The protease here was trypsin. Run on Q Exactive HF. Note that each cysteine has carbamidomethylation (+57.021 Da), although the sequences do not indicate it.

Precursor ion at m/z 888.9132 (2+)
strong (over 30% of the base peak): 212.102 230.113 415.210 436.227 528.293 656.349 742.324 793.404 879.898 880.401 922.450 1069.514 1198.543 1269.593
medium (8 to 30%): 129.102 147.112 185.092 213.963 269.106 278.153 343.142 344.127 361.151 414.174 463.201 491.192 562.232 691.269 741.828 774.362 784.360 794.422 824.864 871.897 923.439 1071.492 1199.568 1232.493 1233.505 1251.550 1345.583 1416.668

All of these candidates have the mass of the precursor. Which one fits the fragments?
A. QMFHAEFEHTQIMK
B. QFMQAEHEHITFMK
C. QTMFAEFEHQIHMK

C: QTMFAEFEHQIHMK.

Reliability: almost certain
Explained peaks:
129.102 y1-H2O
147.112 y1
212.102 b2-H2O
230.113 b2
269.106 int HM
278.153 y2
343.142 b3-H2O
344.127 b3-NH3
361.151 b3
414.174 int FEH
415.210 y3
491.192 b4-NH3
528.293 y4
562.232 b5-NH3
656.349 y5
691.269 b6-NH3
741.828 b12-NH3 2+
742.324 b12-NH3 2+ M+1
774.362 y12 2+
793.404 y6
879.898 parent-H2O 2+
880.401 parent-NH3 2+
922.450 y7
1069.514 y8
1198.543 y9
1232.493 b10-NH3
1233.505 b10-NH3 M+1
1269.593 y10
1345.583 b11-NH3
1416.668 y11